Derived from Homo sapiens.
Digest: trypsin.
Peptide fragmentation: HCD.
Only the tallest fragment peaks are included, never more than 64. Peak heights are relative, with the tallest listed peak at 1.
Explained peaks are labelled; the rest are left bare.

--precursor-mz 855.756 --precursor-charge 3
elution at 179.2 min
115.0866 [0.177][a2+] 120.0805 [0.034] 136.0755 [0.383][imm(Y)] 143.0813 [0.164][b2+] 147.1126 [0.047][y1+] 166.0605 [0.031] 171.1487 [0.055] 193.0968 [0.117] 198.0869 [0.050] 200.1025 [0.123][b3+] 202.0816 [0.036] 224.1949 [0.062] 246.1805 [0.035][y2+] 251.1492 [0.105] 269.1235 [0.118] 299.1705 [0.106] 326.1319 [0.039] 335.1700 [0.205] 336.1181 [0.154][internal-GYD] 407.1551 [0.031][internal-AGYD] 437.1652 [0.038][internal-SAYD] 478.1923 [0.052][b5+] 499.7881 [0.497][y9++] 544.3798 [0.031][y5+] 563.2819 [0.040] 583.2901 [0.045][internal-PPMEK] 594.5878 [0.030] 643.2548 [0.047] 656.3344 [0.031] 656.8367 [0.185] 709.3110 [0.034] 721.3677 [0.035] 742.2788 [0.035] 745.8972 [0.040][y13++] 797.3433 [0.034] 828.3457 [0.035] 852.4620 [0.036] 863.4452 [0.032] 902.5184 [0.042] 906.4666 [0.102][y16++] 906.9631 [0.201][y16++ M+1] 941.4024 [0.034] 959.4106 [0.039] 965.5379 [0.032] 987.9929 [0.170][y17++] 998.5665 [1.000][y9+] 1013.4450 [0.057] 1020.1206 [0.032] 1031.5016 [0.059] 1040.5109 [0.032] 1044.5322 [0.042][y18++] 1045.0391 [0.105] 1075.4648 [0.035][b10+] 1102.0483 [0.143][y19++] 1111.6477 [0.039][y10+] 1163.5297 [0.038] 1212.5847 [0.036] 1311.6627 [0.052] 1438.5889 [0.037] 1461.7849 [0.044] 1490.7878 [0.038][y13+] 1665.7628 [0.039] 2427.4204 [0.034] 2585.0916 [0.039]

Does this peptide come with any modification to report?
Nope.

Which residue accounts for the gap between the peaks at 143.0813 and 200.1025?
The match is glycine (G): gap 57.0212, residue mass 57.0215.

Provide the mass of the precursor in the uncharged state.
2564.246 Da; that is (m/z − 1.00728) times 3.

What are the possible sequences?
1) AAGYDLYSAYDYTIPPMEKAVVK, probability 99%

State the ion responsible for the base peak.
m/z: 998.5665 | Ion: y9+ | Description: the last 9 residues (PPMEKAVVK), charge 1+

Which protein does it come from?
Deoxyuridine 5'-triphosphate nucleotidohydrolase, mitochondrial (DUT, P33316), residues 133 to 155.

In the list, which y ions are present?
y1, y2, y5, y9, y10, y13, y16, y17, y18 and y19.